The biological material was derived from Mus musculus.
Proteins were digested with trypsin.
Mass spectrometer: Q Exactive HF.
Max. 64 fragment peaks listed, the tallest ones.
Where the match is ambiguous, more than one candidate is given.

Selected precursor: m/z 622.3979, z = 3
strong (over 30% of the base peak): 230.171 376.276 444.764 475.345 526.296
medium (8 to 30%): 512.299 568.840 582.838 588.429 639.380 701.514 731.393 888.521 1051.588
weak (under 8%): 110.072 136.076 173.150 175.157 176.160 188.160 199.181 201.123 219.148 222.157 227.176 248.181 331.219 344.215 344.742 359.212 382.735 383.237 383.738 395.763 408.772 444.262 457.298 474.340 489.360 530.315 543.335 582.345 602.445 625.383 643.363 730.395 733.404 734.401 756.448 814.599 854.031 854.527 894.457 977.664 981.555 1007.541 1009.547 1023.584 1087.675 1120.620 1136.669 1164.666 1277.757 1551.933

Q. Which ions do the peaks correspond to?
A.
y1 +K[+229.1629] 376.28
y2 +V 475.35
y3 +I 588.43
y4 +L 701.51
y5 +I 814.60
y6 +Y 977.66
b1 +[+229.1629]-E 359.21
b4 +K[+229.1629]GD 888.52
b4^2 444.76
b5 +Y 1051.59
b5^2 526.30
b6 +I 1164.67
b6^2 582.84
b7 +L 1277.76
b7^2 639.38
a1 331.22
a5 1023.58
a6 1136.67
internal IL-28 199.18
internal IL 227.18
internal K[+229.1629]GD 530.32
imm(Y) 136.08
whole tag 230.17

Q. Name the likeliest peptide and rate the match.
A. [+229.1629]-EK[+229.1629]GDYILIVK[+229.1629]
Certainty: very high

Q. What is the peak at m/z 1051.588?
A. m/z 1051.588: b5, the first 5 residues (EKGDY), charge 1+.

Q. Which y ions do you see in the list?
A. y1, y2, y3, y4, y5 and y6.